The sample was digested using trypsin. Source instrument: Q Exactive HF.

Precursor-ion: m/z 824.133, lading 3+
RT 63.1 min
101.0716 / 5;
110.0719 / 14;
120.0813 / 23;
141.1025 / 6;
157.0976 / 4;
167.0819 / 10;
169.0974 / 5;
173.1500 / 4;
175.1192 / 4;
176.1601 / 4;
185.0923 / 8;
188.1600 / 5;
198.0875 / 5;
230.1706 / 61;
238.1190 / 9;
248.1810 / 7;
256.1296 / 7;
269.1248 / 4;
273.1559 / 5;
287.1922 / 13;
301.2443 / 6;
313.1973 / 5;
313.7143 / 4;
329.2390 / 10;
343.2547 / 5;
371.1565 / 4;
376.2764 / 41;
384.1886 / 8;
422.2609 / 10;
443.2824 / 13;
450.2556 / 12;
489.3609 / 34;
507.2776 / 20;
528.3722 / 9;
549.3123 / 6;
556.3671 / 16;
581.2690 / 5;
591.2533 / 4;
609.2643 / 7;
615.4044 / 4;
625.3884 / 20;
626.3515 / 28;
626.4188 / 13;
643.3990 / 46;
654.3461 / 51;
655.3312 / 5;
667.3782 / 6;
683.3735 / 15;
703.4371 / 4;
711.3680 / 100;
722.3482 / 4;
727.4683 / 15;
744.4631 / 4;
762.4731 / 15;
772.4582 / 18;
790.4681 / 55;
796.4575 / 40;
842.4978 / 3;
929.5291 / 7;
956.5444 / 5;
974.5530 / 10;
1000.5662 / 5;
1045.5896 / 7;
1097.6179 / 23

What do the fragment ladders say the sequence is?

The precursor sits at m/z 824.133 with charge 3+, so the neutral mass is 2469.377 Da.

Stepping through the y ions from the C-terminus, beginning from water plus a proton (19.018):
y1 376.2764: +357.2586 = K(+229.16)
y2 489.3609: +113.0845 = L/I
y3 626.4188: +137.0579 = H
y4 727.4683: +101.0495 = T
y5 842.4978: +115.0295 = D
y6 929.5291: +87.0313 = S
y7 1000.5662: +71.0371 = A
y8 1097.6179: +97.0517 = P
Remaining mass between the last y ion and MH+: 1372.77 = an open gap

b series | from N-terminus | start H+ (1.007):
b1 329.2390: +328.2317 = V with the terminal +229.16
b2 443.2824: +114.0434 = N
b3 556.3671: +113.0847 = L/I
b4 643.3990: +87.0319 = S
b5 790.4681: +147.0691 = F
b7 974.5530: +184.0849 = maybe P + S; order not shown
b8 1045.5896: +71.0366 = A

Between the cleavages of b 1045.5896 and y 1097.6179, by the precursor mass: 328.18 = an open gap

What the steps support is (+229.16)-VNLSF(184.0849 Da)A(328.18 Da)PASDTHLK(+229.16); they leave the rest open. Each L may be isoleucine.

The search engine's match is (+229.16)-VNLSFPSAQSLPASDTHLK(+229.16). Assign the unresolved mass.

Gap 184.0849 -> PS (184.085)
Gap 328.18 -> QSL (328.175)
The whole peptide comes to 2469.363 Da, against 2469.377 measured.

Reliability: 0.99
Identified fragments: 230.1706 whole tag; 790.4681 b5; 643.3990 b4; 376.2764 y1; 489.3609 y2; 1097.6179 y8; 120.0813 Imm-F; 625.3884 b4-H2O; 772.4582 b5-H2O; 556.3671 b3; 762.4731 a5; 727.4683 y4; 110.0719 Imm-H; 443.2824 b2; 626.4188 y3; 167.0819 int(PS-H2O); 329.2390 b1; 974.5530 b7; 238.1190 int(PSA-H2O); 528.3722 a3; 384.1886 int(PSAQ); 185.0923 int(PS); 1045.5896 b8; 609.2643 int(PASDTH); 929.5291 y6; 256.1296 int(PSA); 549.3123 y8++; 301.2443 a1; 141.1025 int(PA-CO); 101.0716 Imm-Q; 169.0974 int(PA); 1000.5662 y7; 956.5444 b7-H2O; 313.7143 y3++; 371.1565 int(PASD); 615.4044 a4; 157.0976 int(PS-CO); 842.4978 y5